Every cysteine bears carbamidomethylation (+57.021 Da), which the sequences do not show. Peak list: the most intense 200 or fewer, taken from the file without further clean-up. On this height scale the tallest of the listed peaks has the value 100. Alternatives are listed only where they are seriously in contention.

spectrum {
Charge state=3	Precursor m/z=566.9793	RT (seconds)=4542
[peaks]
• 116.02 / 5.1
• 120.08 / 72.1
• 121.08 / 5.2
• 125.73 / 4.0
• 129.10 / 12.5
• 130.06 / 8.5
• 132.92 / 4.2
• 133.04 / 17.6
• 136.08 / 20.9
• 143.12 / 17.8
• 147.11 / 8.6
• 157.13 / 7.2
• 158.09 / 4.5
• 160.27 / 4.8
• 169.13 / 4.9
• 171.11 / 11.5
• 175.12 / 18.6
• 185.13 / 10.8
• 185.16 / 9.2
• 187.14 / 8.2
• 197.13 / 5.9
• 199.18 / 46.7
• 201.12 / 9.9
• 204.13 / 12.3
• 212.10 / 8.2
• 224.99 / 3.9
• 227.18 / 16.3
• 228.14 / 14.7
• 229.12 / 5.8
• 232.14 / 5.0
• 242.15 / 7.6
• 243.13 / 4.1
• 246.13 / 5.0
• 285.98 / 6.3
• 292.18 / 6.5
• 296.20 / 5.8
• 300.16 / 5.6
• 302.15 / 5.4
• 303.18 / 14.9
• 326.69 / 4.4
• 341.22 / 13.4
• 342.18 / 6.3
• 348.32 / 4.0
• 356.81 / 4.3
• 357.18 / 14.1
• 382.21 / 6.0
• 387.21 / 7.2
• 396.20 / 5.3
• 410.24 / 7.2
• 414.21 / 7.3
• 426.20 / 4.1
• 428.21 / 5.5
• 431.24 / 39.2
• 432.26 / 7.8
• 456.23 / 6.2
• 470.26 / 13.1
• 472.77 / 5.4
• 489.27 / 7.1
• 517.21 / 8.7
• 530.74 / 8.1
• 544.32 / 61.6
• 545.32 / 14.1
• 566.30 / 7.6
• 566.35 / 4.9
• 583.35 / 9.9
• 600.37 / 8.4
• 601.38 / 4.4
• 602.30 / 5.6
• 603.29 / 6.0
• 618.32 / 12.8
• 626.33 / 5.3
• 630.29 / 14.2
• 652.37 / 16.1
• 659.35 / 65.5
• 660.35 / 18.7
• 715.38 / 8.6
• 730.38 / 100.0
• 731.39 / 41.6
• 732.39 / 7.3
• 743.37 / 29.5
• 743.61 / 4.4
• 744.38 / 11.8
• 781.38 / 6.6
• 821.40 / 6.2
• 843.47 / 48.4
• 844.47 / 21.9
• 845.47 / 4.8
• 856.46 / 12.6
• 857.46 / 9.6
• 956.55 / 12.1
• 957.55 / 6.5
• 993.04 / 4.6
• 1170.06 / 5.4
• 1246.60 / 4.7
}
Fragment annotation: 175.12 [y1 +R], 232.14 [y2 +G], 303.18 [y3 +A], 431.24 [y4 +Q], 544.32 [y5 +I], 659.35 [y6 +D], 730.38 [y7 +A], 843.47 [y8 +L], 956.55 [y9 +I], 227.18 [b2 +II], 341.22 [b4 +GG], 583.35 [b6 +LE], 743.37 [b7 +C], 856.46 [b8 +I], 158.09 [y1-NH3], 414.21 [y4-NH3], 470.26 [y9-NH3(2+)], 199.18 [a2], 715.38 [a7], 143.12 [internal IG-CO], 157.13 [internal LA-CO], 171.11 [internal IG], 185.13 [internal LA], 201.12 [internal DI-CO], 228.14 [internal IGG], 229.12 [internal DI], 242.15 [internal IQ], 243.13 [internal LE], 300.16 [internal GLE], 357.18 [internal DIQ], 387.21 [internal CIL], 428.21 [internal ADIQ], 133.04 [imm(C(cam))], 545.32 [y5 isotope], 660.35 [y6 isotope], 731.39 [y7 isotope], 732.39 [y7 2nd isotope], 744.38 [b7 isotope], 844.47 [y8 isotope], 857.46 [b8 isotope], 957.55 [y9 isotope]
Hits:
1) IIGGLECILADIQAGR: 0.99
Modified residues: only the fixed ones; Elemental formula: C73H127N21O23S; Intensity explained: 65%; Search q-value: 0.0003; Protein match: Argininosuccinate lyase (argH, A0A857DGD9); Order taken from the database: L5-E6

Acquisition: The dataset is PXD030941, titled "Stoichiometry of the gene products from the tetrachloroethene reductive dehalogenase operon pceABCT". The origin of the sample is Dehalobacter restrictus. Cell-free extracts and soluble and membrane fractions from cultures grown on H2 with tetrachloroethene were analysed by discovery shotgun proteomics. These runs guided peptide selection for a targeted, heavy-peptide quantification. Protein digestion was performed with trypsin. The instrument in this experiment was Orbitrap Exploris 480; ions were fragmented by HCD.